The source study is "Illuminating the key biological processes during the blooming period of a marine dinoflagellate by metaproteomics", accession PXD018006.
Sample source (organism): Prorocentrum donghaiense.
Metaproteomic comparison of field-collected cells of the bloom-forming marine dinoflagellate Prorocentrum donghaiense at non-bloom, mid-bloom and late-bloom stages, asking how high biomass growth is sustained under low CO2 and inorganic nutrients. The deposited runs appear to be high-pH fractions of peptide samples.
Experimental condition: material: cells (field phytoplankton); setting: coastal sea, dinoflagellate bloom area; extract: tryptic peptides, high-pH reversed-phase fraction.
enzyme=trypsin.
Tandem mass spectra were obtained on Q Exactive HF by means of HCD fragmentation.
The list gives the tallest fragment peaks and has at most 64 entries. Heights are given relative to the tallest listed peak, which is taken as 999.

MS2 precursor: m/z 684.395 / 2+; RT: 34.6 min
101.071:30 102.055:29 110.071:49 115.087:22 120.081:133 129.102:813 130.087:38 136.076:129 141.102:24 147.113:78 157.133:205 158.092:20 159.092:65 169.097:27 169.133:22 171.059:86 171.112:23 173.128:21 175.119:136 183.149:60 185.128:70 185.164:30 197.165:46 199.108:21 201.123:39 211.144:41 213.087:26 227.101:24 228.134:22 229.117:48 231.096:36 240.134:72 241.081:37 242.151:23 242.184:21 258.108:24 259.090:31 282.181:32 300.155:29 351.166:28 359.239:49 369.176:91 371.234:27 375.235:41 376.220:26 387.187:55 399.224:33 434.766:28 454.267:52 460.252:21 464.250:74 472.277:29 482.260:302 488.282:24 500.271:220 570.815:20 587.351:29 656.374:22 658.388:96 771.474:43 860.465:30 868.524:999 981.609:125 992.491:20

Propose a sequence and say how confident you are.
EEKLPIAVEALR
Est. probability: 99%

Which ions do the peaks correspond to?
y1	175.119
y3	359.239
y4	488.282
y5	587.351
y6	658.388
y7	771.474
y8	868.524
y8 2+	434.766
y9	981.609
b2	259.090
b3	387.187
b4	500.271
y1-NH3	158.092
b2-H2O	241.081
b3-H2O	369.176
b4-H2O	482.260
a1	102.055
a2	231.096
a4	472.277
int. IA-CO	157.133
int. AV	171.112
int. LP-CO	183.149
int. IA	185.128
int. VE-CO	201.123
int. LP	211.144
int. VE	229.117
int. KL	242.184
int. PIA	282.181
int. AVE	300.155

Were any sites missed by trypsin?
Number missed: 1, directly after K3.

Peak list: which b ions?
b2, b3 and b4.

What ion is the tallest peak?
Peak m/z 868.524 -> y8: the last 8 residues (PIAVEALR), charge 1+.